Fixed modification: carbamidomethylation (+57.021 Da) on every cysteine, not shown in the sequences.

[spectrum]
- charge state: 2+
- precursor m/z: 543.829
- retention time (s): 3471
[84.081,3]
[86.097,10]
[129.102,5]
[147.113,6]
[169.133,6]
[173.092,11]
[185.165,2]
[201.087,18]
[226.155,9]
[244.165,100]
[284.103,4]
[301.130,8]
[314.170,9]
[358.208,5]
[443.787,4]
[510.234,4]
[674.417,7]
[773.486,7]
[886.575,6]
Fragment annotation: 147.113 -> y1 +K; 674.417 -> y6; 773.486 -> y7 +V; 886.575 -> y8 +L; 443.787 -> y8++; 201.087 -> b2 +AE; 314.170 -> b3 +L; 129.102 -> y1-H2O; 173.092 -> a2; 84.081 -> Imm-K-NH3; 86.097 -> Imm-L/I
Candidate: AELVQTIGKK - 90%
PTMs: none
Intensity explained: 38%
Bond coverage: 4 of 9
Taxon: Pseudomonas putida
Precursor neutral mass: 1085.643 Da
Stretches of unproven order: A1-E2, Q5-K9

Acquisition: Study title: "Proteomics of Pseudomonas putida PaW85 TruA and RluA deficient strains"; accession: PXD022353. Sample origin: Pseudomonas putida KT2440. Conditions of this sample: strain: PaW85 (KT2440 isogenic); material: whole cells; genotype: rluA deletion; medium: M9 glucose + casamino acids; time: mid-log phase. Protein cleavage by trypsin. These spectra were measured on LTQ Orbitrap XL.